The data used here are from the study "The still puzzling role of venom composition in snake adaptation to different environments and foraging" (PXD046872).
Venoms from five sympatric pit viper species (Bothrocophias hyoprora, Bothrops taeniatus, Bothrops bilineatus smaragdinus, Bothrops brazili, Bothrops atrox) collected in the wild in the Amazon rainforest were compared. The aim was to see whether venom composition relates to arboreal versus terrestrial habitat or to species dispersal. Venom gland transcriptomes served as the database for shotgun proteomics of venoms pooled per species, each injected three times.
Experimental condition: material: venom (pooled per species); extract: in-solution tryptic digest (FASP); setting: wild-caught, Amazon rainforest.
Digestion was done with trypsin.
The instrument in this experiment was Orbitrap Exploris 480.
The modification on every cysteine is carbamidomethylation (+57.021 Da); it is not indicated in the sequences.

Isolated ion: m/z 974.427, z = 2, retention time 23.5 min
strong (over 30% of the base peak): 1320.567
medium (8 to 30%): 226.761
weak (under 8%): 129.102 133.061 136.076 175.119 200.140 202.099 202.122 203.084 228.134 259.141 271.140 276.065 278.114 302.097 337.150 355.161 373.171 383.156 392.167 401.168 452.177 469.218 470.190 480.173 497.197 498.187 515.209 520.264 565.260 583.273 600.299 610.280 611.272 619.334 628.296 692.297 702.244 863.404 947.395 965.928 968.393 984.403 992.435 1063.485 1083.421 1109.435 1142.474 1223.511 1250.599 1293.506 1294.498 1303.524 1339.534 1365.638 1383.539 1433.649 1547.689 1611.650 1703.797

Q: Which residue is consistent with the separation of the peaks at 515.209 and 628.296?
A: The match is leucine or isoleucine (L/I): gap 113.087, residue mass 113.084.

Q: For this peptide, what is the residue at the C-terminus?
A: It is arginine (R).

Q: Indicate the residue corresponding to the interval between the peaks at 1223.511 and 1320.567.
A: The gap equals 97.056 and corresponds to proline (P), which has a residue mass of 97.053.

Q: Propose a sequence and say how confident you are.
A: EN(+0.98)GVNIPCAEEDVKCGR
Reliability: very likely, 95%
Could also be: none

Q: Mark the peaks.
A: y1 at 175.119 | y3 at 392.167 | y4 at 520.264 | y5 at 619.334 | y7 at 863.404 | y8 at 992.435 | y9 at 1063.485 | y10 at 1223.511 | y11 at 1320.567 | y12 at 1433.649 | y13 at 1547.689 | y15 at 1703.797 | b3 at 302.097 | b4 at 401.168 | b5 at 515.209 | b6 at 628.296 | y11-NH3 at 1303.524 | b4-H2O at 383.156 | b5-H2O at 497.197 | b5-NH3 at 498.187 | b6-H2O at 610.280 | b6-NH3 at 611.272 | a4 at 373.171 | a6 at 600.299 | parent-NH3^2+ at 965.928 | NI-CO internal at 200.140 | NI internal at 228.134 | GVN internal at 271.140 | PCAEED internal at 702.244

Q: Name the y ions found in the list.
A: y1, y3, y4, y5, y7, y8, y9, y10, y11, y12, y13 and y15.

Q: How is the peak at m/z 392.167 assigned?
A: At m/z 392.167: y3, corresponding to the last 3 residues (CGR), charge 1+.